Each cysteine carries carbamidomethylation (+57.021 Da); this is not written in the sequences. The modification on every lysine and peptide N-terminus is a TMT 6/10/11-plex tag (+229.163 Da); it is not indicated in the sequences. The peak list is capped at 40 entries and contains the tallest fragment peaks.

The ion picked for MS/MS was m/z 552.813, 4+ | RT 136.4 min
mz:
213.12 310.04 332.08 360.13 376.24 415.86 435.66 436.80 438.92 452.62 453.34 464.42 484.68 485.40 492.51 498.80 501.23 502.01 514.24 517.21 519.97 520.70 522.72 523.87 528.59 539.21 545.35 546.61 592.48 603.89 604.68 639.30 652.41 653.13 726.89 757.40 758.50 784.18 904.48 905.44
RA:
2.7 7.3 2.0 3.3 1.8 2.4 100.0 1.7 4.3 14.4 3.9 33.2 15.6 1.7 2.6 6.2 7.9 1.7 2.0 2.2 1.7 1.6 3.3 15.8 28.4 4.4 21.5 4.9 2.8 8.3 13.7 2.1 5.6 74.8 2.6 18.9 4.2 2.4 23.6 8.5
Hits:
1) ESVPDFPLS(+79.97)PPKK | 99%
Molecular formula: C91[13C]12H166N18[15N]3O29P | Intensity explained: 83% | Bonds covered: 7 of 12 | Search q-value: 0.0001 | Order not shown by the fragments: E1-V3, P4-D5, L8-S9, P11-K12
Assigned peaks:
376.24  y1
415.86  y3(2+)
435.66  y7(3+)
452.62  b6(2+)
464.42  y4(2+)
484.68  y8(3+)
498.80  y5-H3PO4(2+)
501.23  b7(2+)
528.59  precursor-H3PO4(4+)
545.35  b3
592.48  b9-H3PO4(2+)
603.89  y7-H3PO4(2+)
604.68  y6(2+)
653.13  y7(2+)
757.40  b5
758.50  b5 isotope
904.48  b6
905.44  b6 isotope

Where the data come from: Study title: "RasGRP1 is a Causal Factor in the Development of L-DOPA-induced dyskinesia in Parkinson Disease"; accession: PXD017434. Sample: Mus musculus. Recorded for this sample: material: striatum; treatment: L-DOPA; extract: phosphopeptide enrichment (Fe-NTA). Digestion was done with trypsin. Recorded with CID fragmentation (instrument: Orbitrap Fusion). MS2 resolution: low (0.5 m/z tolerance).